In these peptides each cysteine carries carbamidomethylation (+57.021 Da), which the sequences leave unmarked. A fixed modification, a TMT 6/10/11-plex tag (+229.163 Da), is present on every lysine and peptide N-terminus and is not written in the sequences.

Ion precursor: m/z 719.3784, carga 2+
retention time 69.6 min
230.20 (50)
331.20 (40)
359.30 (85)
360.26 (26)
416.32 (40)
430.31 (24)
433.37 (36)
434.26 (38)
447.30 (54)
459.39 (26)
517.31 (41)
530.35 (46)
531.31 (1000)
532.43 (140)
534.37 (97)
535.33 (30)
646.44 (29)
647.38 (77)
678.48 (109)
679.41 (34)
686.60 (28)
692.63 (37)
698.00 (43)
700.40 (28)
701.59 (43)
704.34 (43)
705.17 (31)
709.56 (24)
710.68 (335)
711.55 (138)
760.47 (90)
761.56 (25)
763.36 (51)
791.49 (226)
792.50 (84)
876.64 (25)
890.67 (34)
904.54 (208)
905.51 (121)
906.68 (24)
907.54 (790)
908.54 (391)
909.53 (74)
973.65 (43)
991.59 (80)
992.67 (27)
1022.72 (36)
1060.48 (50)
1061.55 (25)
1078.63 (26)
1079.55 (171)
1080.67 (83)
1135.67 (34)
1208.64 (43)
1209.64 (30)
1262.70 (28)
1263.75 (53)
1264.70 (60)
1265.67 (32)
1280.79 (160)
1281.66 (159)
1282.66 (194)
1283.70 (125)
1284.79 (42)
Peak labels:
- 360.26: y3 +GQR
- 447.30: y4 +S
- 534.37: y5 +S
- 647.38: y6 +L
- 760.47: y7 +L
- 907.54: y8 +F
- 1022.72: y9 +D
- 1079.55: y10 +G
- 359.30: b1 +E
- 416.32: b2 +G
- 531.31: b3 +D
- 678.48: b4 +F
- 791.49: b5 +L
- 904.54: b6 +L
- 991.59: b7 +S
- 1078.63: b8 +S
- 1135.67: b9 +G
- 1263.75: b10 +Q
- 430.31: y4-NH3
- 517.31: y5-NH3
- 973.65: b7-H2O
- 331.20: a1
- 710.68: prec-H2O++
- 532.43: b3 isotope
- 535.33: y5 isotope
- 679.41: b4 isotope
- 761.56: y7 isotope
- 792.50: b5 isotope
- 905.51: b6 isotope
- 908.54: y8 isotope
- 992.67: b7 isotope
- 1080.67: y10 isotope
Ranking: {"EGDFLLSSGQR": 0.99}
PTMs: only the fixed ones; Elemental formula: C59[13C]4H101N16[15N]O21; Calculated mass: 1436.7462 Da; Explained intensity: 72%; Bonds covered: 10 of 10; Measured neutral mass: 1436.742 Da

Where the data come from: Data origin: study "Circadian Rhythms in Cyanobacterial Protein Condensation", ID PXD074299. Organism of origin: Synechococcus elongatus PCC 7942 = FACHB-805. Protein cleavage by trypsin. Fragmentation was carried out by CID, with Orbitrap Fusion Lumos as the instrument. Fragment tolerance: 0.5 m/z.